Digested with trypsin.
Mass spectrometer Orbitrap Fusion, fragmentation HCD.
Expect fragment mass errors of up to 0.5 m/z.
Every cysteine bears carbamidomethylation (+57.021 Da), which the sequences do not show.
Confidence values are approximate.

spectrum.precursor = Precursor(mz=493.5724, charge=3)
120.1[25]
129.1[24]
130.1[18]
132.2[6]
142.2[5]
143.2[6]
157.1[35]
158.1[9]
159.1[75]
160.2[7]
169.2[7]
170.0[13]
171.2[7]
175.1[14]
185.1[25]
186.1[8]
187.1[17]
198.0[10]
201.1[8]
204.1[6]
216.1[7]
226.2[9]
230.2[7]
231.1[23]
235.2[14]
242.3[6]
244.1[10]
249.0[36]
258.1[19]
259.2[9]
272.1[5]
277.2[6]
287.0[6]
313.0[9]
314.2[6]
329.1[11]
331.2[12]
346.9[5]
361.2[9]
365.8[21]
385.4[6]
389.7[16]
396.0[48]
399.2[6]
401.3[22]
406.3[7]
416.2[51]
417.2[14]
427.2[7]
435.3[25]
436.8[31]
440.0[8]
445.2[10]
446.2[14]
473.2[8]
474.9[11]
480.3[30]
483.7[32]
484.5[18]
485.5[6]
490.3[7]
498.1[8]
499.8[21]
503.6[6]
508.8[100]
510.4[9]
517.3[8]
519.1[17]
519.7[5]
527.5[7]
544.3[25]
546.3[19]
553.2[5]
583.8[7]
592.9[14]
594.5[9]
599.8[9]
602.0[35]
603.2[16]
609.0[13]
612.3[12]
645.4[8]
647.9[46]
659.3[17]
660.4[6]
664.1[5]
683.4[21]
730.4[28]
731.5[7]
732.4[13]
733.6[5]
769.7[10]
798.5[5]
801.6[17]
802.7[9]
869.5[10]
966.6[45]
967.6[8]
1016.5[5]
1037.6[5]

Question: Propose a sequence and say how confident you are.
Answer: EFWGSAAADKPGSR
Estimated confidence: firm

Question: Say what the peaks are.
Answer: 508.8 = y11^2 | 159.1 = W immonium | 416.2 = y4 | 249.0 = a2 | 602.0 = y12^2 | 157.1 = y1-18 | 436.8 = y9^2 | 480.3 = y10^2 | 730.4 = y7 | 544.3 = y5 | 120.1 = F immonium | 401.3 = y8^2 | 365.8 = y7^2 | 659.3 = y6 | 175.1 = y1 | 417.2 = y4+i | 244.1 = y2-18 or y7^3 | 731.5 = y7+i | 399.2 = y4-17 | 277.2 = b2 | 660.4 = y6+i | 1016.5 = y11

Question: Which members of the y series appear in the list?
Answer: y1, y4, y5, y6, y7, y8, y9, y10, y11 and y12.

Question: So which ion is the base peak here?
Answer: Peak m/z 508.8 -> y11^2: the last 11 residues (GSAAADKPGSR), charge 2+.

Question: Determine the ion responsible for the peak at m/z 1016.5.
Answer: Identity of m/z 1016.5: y11 - the last 11 residues (GSAAADKPGSR), charge 1+.

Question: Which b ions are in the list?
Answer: b2.